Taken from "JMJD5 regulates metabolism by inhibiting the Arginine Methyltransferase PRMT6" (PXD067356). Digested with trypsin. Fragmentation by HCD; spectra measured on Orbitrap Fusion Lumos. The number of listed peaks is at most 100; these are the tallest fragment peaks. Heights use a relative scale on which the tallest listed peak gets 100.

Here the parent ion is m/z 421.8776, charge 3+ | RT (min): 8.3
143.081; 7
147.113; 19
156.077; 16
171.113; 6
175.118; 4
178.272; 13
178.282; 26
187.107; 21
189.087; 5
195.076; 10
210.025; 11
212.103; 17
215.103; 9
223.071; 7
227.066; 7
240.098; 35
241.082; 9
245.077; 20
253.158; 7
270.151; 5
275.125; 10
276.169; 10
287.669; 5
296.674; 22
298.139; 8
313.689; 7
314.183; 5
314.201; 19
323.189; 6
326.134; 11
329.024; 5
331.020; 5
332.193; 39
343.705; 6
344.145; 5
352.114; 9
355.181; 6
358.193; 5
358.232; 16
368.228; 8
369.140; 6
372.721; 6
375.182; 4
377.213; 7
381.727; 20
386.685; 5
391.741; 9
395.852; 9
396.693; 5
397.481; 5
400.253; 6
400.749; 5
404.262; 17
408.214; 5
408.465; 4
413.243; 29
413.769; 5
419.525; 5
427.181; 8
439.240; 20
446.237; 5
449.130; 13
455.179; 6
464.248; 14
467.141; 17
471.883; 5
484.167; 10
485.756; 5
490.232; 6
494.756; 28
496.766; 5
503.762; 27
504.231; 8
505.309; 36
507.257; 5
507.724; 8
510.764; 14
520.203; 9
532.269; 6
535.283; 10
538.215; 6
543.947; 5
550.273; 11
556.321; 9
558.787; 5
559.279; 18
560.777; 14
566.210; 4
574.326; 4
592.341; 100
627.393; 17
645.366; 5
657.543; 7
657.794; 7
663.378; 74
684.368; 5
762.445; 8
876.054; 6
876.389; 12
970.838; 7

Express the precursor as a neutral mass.
It comes to 1262.611 Da, via (m/z − 1.00728) × 3.

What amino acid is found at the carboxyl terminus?
It is lysine (K).

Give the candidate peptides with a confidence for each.
EQEDVASTTRK (99%)

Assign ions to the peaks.
y5: 592.341
y6: 663.378
y6 2+: 332.193
y4: 505.309
b2-H2O: 240.098
y9-H2O 2+: 494.756
y9 2+: 503.762
y5 2+: 296.674
int(DV-CO): 187.107
y8 2+: 439.240
int(ED): 245.077
y7 2+: 381.727
y1: 147.113
y10-NH3 2+: 559.279
y3: 404.262
int(EDV-H2O): 326.134
b4-H2O: 484.167
b2-NH3: 241.082
int(DV): 215.103
y7: 762.445
y4 2+: 253.158
int(ED-H2O): 227.066
y7-H2O 2+: 372.721
int(VA): 171.113
b3-H2O: 369.140
y6-H2O 2+: 323.189
y6-H2O: 645.366
y5-H2O 2+: 287.669
int(ST): 189.087
int(EDV): 344.145
y10-H2O 2+: 558.787
int(STTR): 446.237
y5-H2O: 574.326

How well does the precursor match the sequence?
Error +0.6 ppm vs. calculated m/z 421.8774.

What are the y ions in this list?
y1, y3, y4, y5, y6, y7, y8 and y9.

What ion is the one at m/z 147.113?
Ion y1 is the peak at m/z 147.113: the last residue (K), charge 1+.